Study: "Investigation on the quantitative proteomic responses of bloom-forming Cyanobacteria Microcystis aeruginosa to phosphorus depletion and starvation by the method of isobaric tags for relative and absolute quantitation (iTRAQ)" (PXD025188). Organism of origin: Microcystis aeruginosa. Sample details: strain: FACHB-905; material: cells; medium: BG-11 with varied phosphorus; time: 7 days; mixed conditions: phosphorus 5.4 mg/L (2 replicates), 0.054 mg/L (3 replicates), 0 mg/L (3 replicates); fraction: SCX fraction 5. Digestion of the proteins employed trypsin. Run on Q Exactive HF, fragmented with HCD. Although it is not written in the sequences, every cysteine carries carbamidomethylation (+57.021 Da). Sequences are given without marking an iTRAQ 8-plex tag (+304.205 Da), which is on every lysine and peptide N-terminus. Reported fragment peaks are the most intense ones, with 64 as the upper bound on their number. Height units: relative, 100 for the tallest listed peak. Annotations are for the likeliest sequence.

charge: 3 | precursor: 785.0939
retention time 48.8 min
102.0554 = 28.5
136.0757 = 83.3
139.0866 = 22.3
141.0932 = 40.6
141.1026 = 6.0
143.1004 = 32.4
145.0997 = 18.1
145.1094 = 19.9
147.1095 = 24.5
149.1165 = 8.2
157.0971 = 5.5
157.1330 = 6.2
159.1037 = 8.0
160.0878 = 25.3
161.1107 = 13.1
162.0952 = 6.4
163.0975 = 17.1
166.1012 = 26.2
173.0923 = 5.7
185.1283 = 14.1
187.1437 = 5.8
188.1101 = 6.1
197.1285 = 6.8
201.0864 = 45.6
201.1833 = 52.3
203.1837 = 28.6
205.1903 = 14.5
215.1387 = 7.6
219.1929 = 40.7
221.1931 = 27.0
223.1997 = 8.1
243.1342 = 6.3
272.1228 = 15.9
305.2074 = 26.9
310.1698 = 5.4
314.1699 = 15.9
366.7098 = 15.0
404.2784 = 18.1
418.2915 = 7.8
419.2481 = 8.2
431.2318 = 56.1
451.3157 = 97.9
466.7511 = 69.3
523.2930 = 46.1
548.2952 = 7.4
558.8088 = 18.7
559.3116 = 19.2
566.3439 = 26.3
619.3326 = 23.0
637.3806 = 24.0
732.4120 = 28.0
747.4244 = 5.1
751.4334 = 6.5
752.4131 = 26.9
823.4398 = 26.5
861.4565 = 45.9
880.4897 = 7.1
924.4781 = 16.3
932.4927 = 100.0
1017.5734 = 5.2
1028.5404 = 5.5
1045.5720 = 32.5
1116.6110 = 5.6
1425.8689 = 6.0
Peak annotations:
451.3157	y1
566.3439	y2
637.3806	y3
752.4131	y4
823.4398	y5
924.4781	y6
419.2481	b1
548.2952	b2
619.3326	b3
732.4120	b4
861.4565	b5
932.4927	b6
1045.5720	b7
1116.6110	b8
1028.5404	b7-NH3
272.1228	int. AEA
314.1699	int. EAL
102.0554	immonium E
Match: NEALEAIAEALTAN[+0.9840]ADK (confidence 0.98)
Modifications: deamidation on N14
Molecular formula: C87[13C]14H169N25[15N]2O36
Explained intensity: 36%
Bonds covered: 14 of 16
Species: Microcystis aeruginosa